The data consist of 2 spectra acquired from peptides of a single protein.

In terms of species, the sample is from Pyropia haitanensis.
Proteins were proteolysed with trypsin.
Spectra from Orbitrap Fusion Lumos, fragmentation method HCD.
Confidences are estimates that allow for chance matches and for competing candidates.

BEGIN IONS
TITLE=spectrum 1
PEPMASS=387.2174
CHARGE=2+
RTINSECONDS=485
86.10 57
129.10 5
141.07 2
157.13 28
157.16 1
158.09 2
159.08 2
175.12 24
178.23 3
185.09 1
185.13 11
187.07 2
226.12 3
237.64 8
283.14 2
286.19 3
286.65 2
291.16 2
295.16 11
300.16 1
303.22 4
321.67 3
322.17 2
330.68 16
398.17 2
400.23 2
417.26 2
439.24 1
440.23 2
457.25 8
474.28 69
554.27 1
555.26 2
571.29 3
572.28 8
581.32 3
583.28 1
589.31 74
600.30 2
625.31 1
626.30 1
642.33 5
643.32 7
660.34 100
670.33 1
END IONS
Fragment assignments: 175.12 [y1 +R]; 303.22 [y2 +K]; 417.26 [y3 +N]; 474.28 [y4 +G]; 237.64 [y4 2+]; 589.31 [y5 +D]; 295.16 [y5 2+]; 660.34 [y6 +A]; 330.68 [y6 2+]; 185.13 [b2 +IA]; 300.16 [b3 +D]; 158.09 [y1-NH3]; 286.19 [y2-NH3]; 400.23 [y3-NH3]; 457.25 [y4-NH3]; 571.29 [y5-H2O]; 572.28 [y5-NH3]; 286.65 [y5-NH3 2+]; 642.33 [y6-H2O]; 643.32 [y6-NH3]; 321.67 [y6-H2O 2+]; 157.13 [a2]; 159.08 [AD-CO internal]; 187.07 [AD internal]; 86.10 [L/I immonium]
Interpretation: IADGNKR
Estimated confidence: very strong, 99%

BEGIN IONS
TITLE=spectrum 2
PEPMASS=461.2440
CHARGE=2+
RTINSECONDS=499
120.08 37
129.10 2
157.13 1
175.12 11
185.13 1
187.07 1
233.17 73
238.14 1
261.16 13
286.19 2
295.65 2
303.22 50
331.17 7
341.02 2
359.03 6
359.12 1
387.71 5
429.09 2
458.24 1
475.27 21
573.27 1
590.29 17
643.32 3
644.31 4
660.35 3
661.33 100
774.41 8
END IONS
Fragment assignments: 175.12 [y1 +R]; 303.22 [y2 +K]; 475.27 [y4 +GN[Deamidated]]; 238.14 [y4 2+]; 590.29 [y5 +D]; 295.65 [y5 2+]; 661.33 [y6 +A]; 331.17 [y6 2+]; 774.41 [y7 +I]; 387.71 [y7 2+]; 261.16 [b2 +FI]; 286.19 [y2-NH3]; 458.24 [y4-NH3]; 643.32 [y6-H2O]; 644.31 [y6-NH3]; 233.17 [a2]; 157.13 [IA-CO internal]; 185.13 [IA internal]; 187.07 [AD internal]; 359.12 [ADGN[Deamidated] internal]; 120.08 [F immonium]
Interpretation: FIADGN[Deamidated]KR
Estimated confidence: very strong, 99%

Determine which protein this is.
R-phycoerythrin beta chain (cpeB, Q0ZHI8).

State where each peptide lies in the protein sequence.
FIADGNKR (30-37), IADGNKR (31-37).

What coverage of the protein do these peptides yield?
Coverage = 8/177 residues = 5%.